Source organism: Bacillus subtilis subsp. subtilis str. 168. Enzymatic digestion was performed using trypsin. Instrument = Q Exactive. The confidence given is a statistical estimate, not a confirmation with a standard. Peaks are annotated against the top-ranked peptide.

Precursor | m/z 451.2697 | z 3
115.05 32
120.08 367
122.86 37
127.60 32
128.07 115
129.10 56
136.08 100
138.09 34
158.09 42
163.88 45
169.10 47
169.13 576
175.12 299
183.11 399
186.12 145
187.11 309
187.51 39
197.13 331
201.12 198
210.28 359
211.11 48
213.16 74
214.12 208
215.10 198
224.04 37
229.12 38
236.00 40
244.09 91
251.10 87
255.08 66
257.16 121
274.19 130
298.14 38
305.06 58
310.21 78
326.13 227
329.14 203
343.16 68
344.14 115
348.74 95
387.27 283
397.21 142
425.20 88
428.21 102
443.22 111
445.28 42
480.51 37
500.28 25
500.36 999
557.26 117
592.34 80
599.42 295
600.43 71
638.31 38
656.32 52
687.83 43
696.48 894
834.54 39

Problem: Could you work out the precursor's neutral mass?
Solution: Applying (m/z − 1.00728) × 3 yields 1350.787 Da.

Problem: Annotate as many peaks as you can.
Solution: 175.12 (y_1) | 274.19 (y_2) | 387.27 (y_3) | 500.36 (y_4) | 599.42 (y_5) | 696.48 (y_6) | 348.74 (y_6(2+)) | 229.12 (b_2) | 344.14 (b_3) | 443.22 (b_4) | 557.26 (b_5) | 656.32 (b_6) | 158.09 (y_1-17) | 257.16 (y_2-17) | 211.11 (b_2-18) | 326.13 (b_3-18) | 425.20 (b_4-18) | 638.31 (b_6-18) | 201.12 (a_2) | 169.13 (internal VP-28) | 186.12 (internal VN-28) | 187.11 (internal VD-28) | 197.13 (internal VP) | 213.16 (internal VI) | 214.12 (internal VN) | 215.10 (internal VD) | 310.21 (internal PVI) | 329.14 (internal DVN) | 428.21 (internal VDVN)

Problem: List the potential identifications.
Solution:
#1 EVDVNVPVIIVR: very high

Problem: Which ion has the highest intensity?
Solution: m/z 500.36 represents y_4, namely the last 4 residues (IIVR), charge 1+.